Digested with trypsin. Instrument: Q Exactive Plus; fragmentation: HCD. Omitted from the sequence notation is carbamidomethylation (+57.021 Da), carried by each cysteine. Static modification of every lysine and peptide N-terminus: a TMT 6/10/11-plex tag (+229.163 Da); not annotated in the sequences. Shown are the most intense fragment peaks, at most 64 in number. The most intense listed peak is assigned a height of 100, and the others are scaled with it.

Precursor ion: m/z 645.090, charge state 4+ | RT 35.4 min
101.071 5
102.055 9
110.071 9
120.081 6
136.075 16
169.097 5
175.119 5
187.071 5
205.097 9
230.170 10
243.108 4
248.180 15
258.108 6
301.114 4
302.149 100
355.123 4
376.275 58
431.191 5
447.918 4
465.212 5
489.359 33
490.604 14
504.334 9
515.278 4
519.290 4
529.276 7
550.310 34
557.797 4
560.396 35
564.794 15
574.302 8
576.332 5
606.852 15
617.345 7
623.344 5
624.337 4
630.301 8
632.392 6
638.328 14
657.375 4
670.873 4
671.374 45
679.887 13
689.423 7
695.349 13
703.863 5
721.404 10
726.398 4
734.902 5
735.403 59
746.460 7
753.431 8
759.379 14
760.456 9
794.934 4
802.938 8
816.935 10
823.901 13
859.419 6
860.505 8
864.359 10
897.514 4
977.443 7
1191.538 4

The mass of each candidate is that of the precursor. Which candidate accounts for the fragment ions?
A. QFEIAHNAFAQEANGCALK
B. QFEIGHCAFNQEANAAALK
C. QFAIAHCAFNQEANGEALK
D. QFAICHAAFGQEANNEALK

C, i.e. QFAIAHCAFNQEANGEALK.

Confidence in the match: 0.99
Matched peaks: y1 (376.275); y3 (560.396); y2 (489.359); b8^2+ (564.794); b9^2+ (638.328); b11^2+ (759.379); b10^2+ (695.349); b12^2+ (823.901); intact tag (230.170); immonium E (102.055); immonium H (110.071); b5 (760.456); y6 (860.505); b7^2+ (529.276); b4 (689.423); y5 (746.460); b13^2+ (859.419); int. GEA (258.108); immonium F (120.081); immonium Q (101.071); b3 (576.332); b6 (897.514); int. ANG (243.108); int. NGE (301.114)
Likely co-fragmented peptide: DM[Oxidation]QDELVDLQQK, charge 3, m/z 646.01; its peaks: y2 (504.334); y3 (632.392); b5 (864.359); b6 (977.443); b8 (1191.538)